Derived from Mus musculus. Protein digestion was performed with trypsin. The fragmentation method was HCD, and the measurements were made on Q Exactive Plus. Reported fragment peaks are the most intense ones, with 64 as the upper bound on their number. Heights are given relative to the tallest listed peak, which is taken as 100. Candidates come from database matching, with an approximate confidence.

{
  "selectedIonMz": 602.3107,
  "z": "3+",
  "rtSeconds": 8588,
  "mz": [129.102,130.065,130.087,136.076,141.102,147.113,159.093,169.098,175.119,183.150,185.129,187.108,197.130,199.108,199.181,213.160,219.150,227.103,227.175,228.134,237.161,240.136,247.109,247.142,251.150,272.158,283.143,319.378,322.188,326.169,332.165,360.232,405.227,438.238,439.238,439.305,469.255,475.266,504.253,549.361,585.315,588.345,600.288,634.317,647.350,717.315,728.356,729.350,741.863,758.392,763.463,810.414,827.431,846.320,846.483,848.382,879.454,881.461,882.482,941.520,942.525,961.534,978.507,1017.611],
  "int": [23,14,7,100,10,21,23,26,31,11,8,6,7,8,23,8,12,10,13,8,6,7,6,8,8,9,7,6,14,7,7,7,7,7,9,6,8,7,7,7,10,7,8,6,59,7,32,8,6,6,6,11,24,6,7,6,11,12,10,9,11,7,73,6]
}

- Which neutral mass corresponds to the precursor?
  In daltons, 1803.910, from (m/z − 1.00728) × 3.

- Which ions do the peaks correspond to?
  - immonium Y, 136.076
- y8, 978.507
- y5, 647.350
- b6, 728.356
- y1, 175.119
- internal PA, 169.098
- b7, 827.431
- b3, 322.188
- y7, 881.461
- y6, 810.414
- internal PA-CO, 141.102
- internal PE, 227.103
- internal PE-CO, 199.108
- b4, 469.255
- b5, 600.288
- internal QV, 228.134
- internal HL, 251.150
- internal VP, 197.130
- internal PEV, 326.169

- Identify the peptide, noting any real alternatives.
  - AHLFMQVPAYPEVFR 98%

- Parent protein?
  Pleckstrin homology domain-containing family A member 6 (Plekha6, Q7TQG1), residues 577 to 591.

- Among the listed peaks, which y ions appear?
  y1, y5, y6, y7 and y8.

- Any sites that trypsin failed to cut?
  Zero.

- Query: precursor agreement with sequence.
  The calculated m/z comes out at 602.3116, for an error of -1.5 ppm.